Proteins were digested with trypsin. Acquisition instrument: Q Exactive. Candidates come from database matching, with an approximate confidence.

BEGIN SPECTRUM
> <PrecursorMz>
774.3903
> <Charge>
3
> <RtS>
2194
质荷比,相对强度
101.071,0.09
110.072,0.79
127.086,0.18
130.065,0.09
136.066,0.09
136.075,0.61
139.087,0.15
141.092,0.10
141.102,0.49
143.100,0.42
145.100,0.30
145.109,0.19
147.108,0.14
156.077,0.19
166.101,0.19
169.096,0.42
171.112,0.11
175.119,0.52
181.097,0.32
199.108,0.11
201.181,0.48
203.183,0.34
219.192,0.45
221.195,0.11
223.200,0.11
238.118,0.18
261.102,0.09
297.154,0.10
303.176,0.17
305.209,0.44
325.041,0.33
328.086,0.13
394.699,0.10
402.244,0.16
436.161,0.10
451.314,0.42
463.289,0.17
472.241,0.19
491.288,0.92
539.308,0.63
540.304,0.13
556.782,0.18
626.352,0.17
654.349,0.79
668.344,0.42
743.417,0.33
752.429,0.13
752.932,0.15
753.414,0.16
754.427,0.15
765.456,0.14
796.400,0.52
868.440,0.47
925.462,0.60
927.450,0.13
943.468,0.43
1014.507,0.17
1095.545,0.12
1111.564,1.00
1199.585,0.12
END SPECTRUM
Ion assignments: y1 +R 175.119; y2 +Q 303.176; y3 +V 402.244; y4 +H 539.308; y5 +E 668.344; y6 +Q 796.400; y7 +F 943.468; y7++ 472.241; y8 +A 1014.507; y9 +P 1111.564; b1 +(itraq8)-W 491.288; b2 +Y 654.349; b3 +V 753.414; b4 +D 868.440; b5 +G 925.462; a1 463.289; a2 626.352; PA-CO internal 141.102; PA internal 169.096; PT-CO internal 171.112; PT-H2O internal 181.097; PT internal 199.108; Imm-Q 101.071; Imm-H 110.072; Imm-Y 136.075; cleaved tag 305.209
Top candidate: (itraq8)-WYVDGPTSPAFQEHVQR
How sure: very high
Modified residues: an iTRAQ 8-plex tag on the N-terminus; Chemical formula: C99[13C]7H153N28[15N]O30; Explained intensity: 62%; Bonds covered: 14 of 16; Measured neutral mass: 2320.149 Da; Order not fixed by the main ion series: P6-S8